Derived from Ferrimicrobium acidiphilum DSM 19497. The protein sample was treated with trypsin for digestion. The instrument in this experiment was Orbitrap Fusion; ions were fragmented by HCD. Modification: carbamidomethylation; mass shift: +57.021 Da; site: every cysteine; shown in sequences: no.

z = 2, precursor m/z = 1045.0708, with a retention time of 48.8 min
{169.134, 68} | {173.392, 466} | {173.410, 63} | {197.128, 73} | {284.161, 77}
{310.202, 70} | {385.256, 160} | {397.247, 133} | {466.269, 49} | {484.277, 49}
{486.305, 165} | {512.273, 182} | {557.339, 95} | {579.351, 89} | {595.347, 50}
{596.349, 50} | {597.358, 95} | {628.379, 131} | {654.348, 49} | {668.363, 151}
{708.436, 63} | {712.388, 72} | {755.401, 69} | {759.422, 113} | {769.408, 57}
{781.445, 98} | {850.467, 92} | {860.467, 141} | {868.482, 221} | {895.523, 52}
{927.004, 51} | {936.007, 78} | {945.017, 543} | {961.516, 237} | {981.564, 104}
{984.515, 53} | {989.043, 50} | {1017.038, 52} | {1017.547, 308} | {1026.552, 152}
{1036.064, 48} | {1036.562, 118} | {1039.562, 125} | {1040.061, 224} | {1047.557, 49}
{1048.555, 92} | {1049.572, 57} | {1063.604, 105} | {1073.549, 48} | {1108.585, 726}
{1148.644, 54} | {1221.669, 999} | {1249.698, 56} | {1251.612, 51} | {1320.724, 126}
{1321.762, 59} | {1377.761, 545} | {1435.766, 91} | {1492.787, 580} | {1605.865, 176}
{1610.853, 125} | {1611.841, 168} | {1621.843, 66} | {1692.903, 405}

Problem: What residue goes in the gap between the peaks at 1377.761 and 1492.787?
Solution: Here the gap is 115.026, a match for asparagine (N) with deamidation with its residue mass of 115.027.

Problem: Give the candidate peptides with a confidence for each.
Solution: LSPVSLN[+0.9840]GVIFTTMAATPLR
Chance of being right: 0.99
Other possibilities: none in contention

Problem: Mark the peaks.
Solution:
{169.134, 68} int PV-28 | {173.392, 466} ? | {173.410, 63} ? | {197.128, 73} int PV | {284.161, 77} int SPV
{310.202, 70} ? | {385.256, 160} y3 | {397.247, 133} b4 | {466.269, 49} b5-18 | {484.277, 49} b5
{486.305, 165} y4 | {512.273, 182} int PVSLN[+0.9840] | {557.339, 95} y5 | {579.351, 89} b6-18 | {595.347, 50} ?
{596.349, 50} ? | {597.358, 95} b6 | {628.379, 131} y6 | {654.348, 49} ? | {668.363, 151} ?
{708.436, 63} ? | {712.388, 72} b7 | {755.401, 69} ? | {759.422, 113} y7 | {769.408, 57} b8
{781.445, 98} ? | {850.467, 92} b9-18 | {860.467, 141} y8 | {868.482, 221} b9 | {895.523, 52} ?
{927.004, 51} ? | {936.007, 78} y18-18^2+ | {945.017, 543} y18^2+ | {961.516, 237} y9 | {981.564, 104} b10
{984.515, 53} ? | {989.043, 50} ? | {1017.038, 52} ? | {1017.547, 308} ? | {1026.552, 152} ?
{1036.064, 48} precursor-18^2+ | {1036.562, 118} precursor-17^2+ | {1039.562, 125} ? | {1040.061, 224} ? | {1047.557, 49} ?
{1048.555, 92} ? | {1049.572, 57} ? | {1063.604, 105} ? | {1073.549, 48} ? | {1108.585, 726} y10
{1148.644, 54} ? | {1221.669, 999} y11 | {1249.698, 56} ? | {1251.612, 51} ? | {1320.724, 126} ?
{1321.762, 59} ? | {1377.761, 545} y13 | {1435.766, 91} ? | {1492.787, 580} y14 | {1605.865, 176} y15
{1610.853, 125} ? | {1611.841, 168} ? | {1621.843, 66} ? | {1692.903, 405} y16

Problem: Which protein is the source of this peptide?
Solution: PBP domain-containing protein (FEAC_05050, A0A0D8FYS0), residues 43 to 62.

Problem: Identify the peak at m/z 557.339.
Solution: The identity of the m/z 557.339 peak is y5: the last 5 residues (ATPLR), charge 1+.